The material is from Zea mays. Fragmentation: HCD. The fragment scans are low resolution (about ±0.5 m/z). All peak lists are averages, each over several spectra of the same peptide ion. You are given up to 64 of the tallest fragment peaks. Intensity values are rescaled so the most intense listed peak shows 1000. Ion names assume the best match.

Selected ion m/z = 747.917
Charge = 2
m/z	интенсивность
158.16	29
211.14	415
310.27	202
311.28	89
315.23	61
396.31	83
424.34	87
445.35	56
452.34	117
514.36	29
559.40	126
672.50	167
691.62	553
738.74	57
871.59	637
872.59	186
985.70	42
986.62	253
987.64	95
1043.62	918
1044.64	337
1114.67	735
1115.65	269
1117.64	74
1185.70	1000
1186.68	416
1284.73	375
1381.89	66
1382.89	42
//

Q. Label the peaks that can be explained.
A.
y5: 559.40
y6 +L: 672.50
y9 +GAA: 871.59
y10 +D: 986.62
y11 +G: 1043.62
y12 +A: 1114.67
y13 +A: 1185.70
y14 +V: 1284.73
y15 +P: 1381.89
y15^2+: 691.62
b2 +IP: 211.14
b3 +V: 310.27
b5 +AA: 452.34
y1-NH3: 158.16
a5: 424.34
y9 isotope: 872.59
y10 isotope: 987.64
y11 isotope: 1044.64
y12 isotope: 1115.65
y13 isotope: 1186.68
y15 isotope: 1382.89

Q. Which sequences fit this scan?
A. IPVAAGDGAALDVVAR (prob. 99%)

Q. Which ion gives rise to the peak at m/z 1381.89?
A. That's y15 at m/z 1381.89, in other words the last 15 residues (PVAAGDGAALDVVAR), charge 1+.

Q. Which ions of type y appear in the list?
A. y5, y6, y9, y10, y11, y12, y13, y14 and y15.